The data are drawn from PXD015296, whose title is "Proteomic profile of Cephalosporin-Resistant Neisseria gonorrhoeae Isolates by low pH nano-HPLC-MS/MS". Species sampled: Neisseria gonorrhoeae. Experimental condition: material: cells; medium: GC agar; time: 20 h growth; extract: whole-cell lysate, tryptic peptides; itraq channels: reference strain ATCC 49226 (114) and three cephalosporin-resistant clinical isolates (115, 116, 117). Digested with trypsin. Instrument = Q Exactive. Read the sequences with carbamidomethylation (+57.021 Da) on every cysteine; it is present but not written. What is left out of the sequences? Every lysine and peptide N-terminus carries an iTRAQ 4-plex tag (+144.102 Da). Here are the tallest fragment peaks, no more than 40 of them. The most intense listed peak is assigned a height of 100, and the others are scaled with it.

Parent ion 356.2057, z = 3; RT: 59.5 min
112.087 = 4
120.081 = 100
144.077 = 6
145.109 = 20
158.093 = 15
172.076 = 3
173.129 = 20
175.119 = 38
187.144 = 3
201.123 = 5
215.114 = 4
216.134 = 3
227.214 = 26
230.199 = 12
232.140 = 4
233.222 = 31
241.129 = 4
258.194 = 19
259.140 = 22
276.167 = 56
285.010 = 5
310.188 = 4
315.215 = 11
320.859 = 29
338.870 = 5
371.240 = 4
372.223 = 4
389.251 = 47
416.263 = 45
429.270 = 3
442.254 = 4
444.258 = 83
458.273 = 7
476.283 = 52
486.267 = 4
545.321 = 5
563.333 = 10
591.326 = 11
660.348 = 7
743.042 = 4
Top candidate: LGEFSLTR
Match confidence: almost certain, 99%
Formula: C45[13C]3H79N12[15N]O14 | Calculated monoisotopic mass: 1065.5940 Da | Explained intensity: 80% | Backbone bonds with an ion: 7 of 7 | Source protein: Small ribosomal subunit protein uS19 (rpsS, Q5F5T1) | Species: Neisseria gonorrhoeae | Residues whose order the peaks leave open: none
Identified fragments: 175.12 is y1, 276.17 is y2, 389.25 is y3, 476.28 is y4, 258.19 is b1, 315.22 is b2, 444.26 is b3, 591.33 is b4, 158.09 is y1-17, 259.14 is y2-17, 371.24 is y3-18, 372.22 is y3-17, 458.27 is y4-18, 660.35 is b5-18, 230.20 is a1, 416.26 is a3, 563.33 is a4, 173.13 is internal SL-28, 201.12 is internal SL, 112.09 is imm(R-17), 120.08 is imm(F), 145.11 is cleaved tag